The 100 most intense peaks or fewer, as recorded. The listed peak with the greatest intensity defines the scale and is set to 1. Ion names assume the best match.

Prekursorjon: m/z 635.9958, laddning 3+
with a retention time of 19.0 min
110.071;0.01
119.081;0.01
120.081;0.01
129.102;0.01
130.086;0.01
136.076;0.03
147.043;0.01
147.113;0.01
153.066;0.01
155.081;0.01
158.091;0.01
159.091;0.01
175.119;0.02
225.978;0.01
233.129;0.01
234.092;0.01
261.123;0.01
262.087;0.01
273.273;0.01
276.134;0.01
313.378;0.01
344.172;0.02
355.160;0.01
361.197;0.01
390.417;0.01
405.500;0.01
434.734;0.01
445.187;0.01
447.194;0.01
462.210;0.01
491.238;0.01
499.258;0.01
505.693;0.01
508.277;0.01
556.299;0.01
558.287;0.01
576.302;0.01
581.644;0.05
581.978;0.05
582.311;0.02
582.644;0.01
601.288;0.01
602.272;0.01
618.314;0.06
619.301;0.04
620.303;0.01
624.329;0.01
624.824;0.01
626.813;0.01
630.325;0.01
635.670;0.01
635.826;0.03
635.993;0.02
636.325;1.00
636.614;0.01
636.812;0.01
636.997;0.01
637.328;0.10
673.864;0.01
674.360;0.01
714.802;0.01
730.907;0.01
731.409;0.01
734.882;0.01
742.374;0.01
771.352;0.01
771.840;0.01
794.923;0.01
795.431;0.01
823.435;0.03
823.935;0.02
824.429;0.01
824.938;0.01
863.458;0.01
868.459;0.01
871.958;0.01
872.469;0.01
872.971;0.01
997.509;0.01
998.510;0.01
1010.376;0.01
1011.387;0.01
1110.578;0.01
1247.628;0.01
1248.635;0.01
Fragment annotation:
mz,ion
147.113,y1
731.409,y7
868.459,y8
434.734,y8++
997.509,y9
499.258,y9++
1110.578,y10
1247.628,y11
624.329,y11++
673.864,y12++
794.923,y14++
823.435,y15++
871.958,y16++
581.644,y16+++
261.123,b2
447.194,b4
129.102,y1-H2O
130.086,y1-NH3
863.458,y16-NH3++
233.129,a2
630.325,precursor-NH3+++
635.993,precursor+++
110.071,imm H
136.076,imm Y
581.978,y16+++ M+1
582.311,y16+++ M+2
582.644,y16+++ M+3
674.360,y12++ M+1
795.431,y14++ M+1
823.935,y15++ M+1
824.429,y15++ M+2
824.938,y15++ M+3
998.510,y9 M+1
1248.635,y11 M+1
Rank 1: YPGEIVHIEHGQGQTLK
Probability correct: 0.99
Theoretical neutral mass: 1904.9745 Da
Intensity explained: 20%
Cleavages seen: 11 of 16
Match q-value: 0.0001
Neutral mass: 1904.966 Da
Residues whose order the peaks leave open: G11-L16

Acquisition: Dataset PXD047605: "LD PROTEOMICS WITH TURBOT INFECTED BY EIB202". The sample derives from Scophthalmus maximus. The sample: material: liver lipid droplets; time: 48 hours post-injection; treatment: PBS injection (control). The protease here was trypsin. Fragment spectra were generated by HCD and measured on Q Exactive HF.